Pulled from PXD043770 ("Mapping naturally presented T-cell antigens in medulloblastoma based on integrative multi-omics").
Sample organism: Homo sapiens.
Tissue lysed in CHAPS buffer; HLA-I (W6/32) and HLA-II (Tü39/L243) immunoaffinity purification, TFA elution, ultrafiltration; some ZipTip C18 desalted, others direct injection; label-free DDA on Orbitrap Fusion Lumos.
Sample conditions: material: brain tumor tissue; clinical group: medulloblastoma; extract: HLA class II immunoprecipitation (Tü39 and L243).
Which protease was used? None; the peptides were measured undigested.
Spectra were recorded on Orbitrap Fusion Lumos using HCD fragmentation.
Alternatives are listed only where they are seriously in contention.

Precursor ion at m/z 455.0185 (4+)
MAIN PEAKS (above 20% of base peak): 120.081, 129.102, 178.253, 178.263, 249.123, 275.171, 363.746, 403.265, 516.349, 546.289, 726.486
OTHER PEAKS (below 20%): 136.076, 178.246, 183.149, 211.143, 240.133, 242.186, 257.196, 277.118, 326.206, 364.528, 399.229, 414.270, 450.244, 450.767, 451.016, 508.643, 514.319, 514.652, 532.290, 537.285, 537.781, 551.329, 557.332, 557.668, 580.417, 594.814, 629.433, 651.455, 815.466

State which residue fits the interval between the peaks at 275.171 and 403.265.
The interval measures 128.094 and matches lysine (K), residue mass 128.095.

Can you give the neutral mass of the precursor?
1816.045 Da, i.e. (m/z − 1.00728) × 4.

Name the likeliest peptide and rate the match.
FEKSKEQLTPLIKKAG
Reliability: confident, 99%

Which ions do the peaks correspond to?
275.171 y3 | 403.265 y4 | 516.349 y5 | 629.433 y6 | 726.486 y7 | 363.746 y7++ | 414.270 y8++ | 514.319 y14+++ | 557.332 y15+++ | 277.118 b2 | 546.289 b9++ | 364.528 b9+++ | 594.814 b10++ | 557.668 b14+++ | 537.285 b9-H2O++ | 537.781 b9-NH3++ | 249.123 a2 | 183.149 internal PL-CO | 211.143 internal PL | 242.186 internal IK | 257.196 internal KK | 580.417 internal PLIKK | 651.455 internal PLIKKA | 120.081 F immonium | 514.652 y14+++ iso1